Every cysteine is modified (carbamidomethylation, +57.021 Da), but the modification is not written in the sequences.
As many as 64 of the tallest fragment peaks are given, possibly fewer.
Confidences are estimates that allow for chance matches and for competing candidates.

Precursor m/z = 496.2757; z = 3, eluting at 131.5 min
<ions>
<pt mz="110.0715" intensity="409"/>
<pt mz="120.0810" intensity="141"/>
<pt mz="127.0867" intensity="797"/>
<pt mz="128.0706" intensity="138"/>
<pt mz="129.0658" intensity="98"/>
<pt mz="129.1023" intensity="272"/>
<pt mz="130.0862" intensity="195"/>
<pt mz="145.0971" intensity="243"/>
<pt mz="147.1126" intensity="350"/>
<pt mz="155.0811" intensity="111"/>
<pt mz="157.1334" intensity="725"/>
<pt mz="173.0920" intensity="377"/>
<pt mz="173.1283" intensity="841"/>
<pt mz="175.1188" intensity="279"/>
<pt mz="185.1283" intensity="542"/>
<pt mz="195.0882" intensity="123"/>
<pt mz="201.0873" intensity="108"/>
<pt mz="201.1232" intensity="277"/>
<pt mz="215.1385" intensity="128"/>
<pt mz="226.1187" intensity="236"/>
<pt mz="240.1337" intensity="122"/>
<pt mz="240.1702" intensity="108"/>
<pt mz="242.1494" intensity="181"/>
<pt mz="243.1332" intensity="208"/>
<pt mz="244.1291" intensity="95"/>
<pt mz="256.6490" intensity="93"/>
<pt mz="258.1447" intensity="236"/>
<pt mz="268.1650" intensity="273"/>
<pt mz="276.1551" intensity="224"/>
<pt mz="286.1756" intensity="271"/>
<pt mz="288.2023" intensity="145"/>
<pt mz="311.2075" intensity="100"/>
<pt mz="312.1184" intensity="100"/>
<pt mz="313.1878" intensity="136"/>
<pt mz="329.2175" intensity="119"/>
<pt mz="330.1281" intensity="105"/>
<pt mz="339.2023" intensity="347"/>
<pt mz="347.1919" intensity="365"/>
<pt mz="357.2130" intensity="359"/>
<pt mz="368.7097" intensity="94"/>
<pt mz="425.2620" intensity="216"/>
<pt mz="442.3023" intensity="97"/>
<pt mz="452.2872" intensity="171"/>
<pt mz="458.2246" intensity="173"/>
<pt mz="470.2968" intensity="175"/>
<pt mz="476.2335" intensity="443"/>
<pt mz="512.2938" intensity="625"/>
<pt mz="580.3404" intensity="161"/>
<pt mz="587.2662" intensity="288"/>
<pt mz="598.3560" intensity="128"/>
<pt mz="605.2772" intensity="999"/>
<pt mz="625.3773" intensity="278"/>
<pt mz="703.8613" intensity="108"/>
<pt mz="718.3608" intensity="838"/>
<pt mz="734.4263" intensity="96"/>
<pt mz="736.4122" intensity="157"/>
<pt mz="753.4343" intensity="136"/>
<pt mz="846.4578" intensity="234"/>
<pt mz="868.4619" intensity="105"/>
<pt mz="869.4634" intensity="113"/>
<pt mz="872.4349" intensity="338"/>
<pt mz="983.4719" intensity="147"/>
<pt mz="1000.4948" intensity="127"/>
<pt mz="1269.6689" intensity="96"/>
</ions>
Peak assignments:
- y_1, 147.1126
- y_2, 276.1551
- y_3, 347.1919
- y_4, 476.2335
- y_5, 605.2772
- y_6, 718.3608
- b_2, 185.1283
- b_3, 286.1756
- b_4, 357.2130
- b_5, 470.2968
- b_6, 598.3560
- y_1-18, 129.1023
- y_1-17, 130.0862
- y_2-18, 258.1447
- y_4-18, 458.2246
- y_5-18, 587.2662
- y_7-17, 872.4349
- y_8-17, 1000.4948
- b_3-18, 268.1650
- b_4-18, 339.2023
- b_5-18, 452.2872
- b_6-18, 580.3404
- a_2, 157.1334
- a_4, 329.2175
- a_5, 442.3023
- int AT-28, 145.0971
- int AT-18, 155.0811
- int AT, 173.0920
- int EA, 201.0873
- int LE-28, 215.1385
- int ATA-18, 226.1187
- int LQ, 242.1494
- int LE, 243.1332
- int ATA, 244.1291
- int EEA-18, 312.1184
- int ALQ, 313.1878
- int EEA, 330.1281
Putative peptide: LATALQK[Carbamyl]LEEAEK [0.99]
Chemical formula: C64H111N17O23; Calculated monoisotopic mass: 1485.8039 Da; Error: +0.9 ppm; Order not fixed by the main ion series: L1-A2

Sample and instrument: In terms of species, the sample is from Homo sapiens. Sample conditions: material: saphenous vein tissue; clinical group: normal saphenous vein; extract: 4 M guanidine hydrochloride extract. Proteins were proteolysed with trypsin. Fragmentation = HCD.